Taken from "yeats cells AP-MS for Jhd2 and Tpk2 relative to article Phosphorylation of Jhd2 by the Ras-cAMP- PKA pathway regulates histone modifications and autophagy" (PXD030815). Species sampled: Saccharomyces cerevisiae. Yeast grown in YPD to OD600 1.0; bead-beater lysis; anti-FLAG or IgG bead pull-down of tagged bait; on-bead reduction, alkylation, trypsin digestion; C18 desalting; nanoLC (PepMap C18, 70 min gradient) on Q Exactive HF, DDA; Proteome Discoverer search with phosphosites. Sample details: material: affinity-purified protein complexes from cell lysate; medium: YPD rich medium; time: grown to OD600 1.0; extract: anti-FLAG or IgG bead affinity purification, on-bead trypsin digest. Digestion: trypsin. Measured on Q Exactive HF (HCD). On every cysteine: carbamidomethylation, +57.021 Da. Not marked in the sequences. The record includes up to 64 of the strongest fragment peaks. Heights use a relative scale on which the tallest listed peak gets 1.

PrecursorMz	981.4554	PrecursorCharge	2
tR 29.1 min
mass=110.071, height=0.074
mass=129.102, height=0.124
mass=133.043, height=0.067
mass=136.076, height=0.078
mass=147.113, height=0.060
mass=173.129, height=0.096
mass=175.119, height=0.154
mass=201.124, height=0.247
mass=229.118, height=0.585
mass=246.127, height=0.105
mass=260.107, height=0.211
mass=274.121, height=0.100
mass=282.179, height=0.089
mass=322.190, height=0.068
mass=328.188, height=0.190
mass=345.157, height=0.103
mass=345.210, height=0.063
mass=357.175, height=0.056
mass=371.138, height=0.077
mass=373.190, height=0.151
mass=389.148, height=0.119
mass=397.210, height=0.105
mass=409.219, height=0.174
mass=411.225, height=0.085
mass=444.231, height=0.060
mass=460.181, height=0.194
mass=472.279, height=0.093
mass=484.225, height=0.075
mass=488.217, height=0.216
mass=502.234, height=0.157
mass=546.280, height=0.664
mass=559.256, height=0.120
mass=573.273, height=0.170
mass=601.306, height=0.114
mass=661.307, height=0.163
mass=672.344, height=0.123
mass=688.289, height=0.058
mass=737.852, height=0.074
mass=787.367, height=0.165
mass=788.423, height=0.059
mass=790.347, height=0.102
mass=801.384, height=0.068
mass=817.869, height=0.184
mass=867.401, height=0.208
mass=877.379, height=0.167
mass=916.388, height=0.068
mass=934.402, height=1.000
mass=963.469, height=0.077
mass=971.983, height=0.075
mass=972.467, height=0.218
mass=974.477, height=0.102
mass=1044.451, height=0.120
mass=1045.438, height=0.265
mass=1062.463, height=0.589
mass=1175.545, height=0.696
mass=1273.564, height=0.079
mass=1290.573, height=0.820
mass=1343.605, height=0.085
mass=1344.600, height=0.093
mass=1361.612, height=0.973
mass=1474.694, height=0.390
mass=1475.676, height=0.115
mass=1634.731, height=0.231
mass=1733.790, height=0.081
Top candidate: VEVCLADLQGSEDHSFR
Match confidence: 99%
Formula: C82H128N24O30S
Calculated monoisotopic mass: 1960.8949 Da
Explained intensity: 82%
Neutral mass: 1960.896 Da
Termini: one end was not made by the enzyme
Order taken from the database: V1-E2
Fragment assignments: 175.119 (y(1)), 322.190 (y(2)), 409.219 (y(3)), 546.280 (y(4)), 661.307 (y(5)), 790.347 (y(6)), 877.379 (y(7)), 934.402 (y(8)), 1062.463 (y(9)), 1175.545 (y(10)), 1290.573 (y(11)), 1361.612 (y(12)), 1474.694 (y(13)), 737.852 (y(13)++), 1634.731 (y(14)), 817.869 (y(14)++), 1733.790 (y(15)), 867.401 (y(15)++), 229.118 (b(2)), 328.188 (b(3)), 488.217 (b(4)), 601.306 (b(5)), 672.344 (b(6)), 787.367 (b(7)), 916.388 (y(8)-H2O), 1044.451 (y(9)-H2O), 1045.438 (y(9)-NH3), 1343.605 (y(12)-H2O), 1344.600 (y(12)-NH3), 201.124 (a(2)), 246.127 (internal-CL-CO), 260.107 (internal-VC), 274.121 (internal-CL), 357.175 (internal-DLQ), 371.138 (internal-EVC-H2O), 373.190 (internal-VCL), 389.148 (internal-EVC), 444.231 (internal-VCLA), 502.234 (internal-EVCL), 110.071 (imm(H)), 133.043 (imm(C(cam)))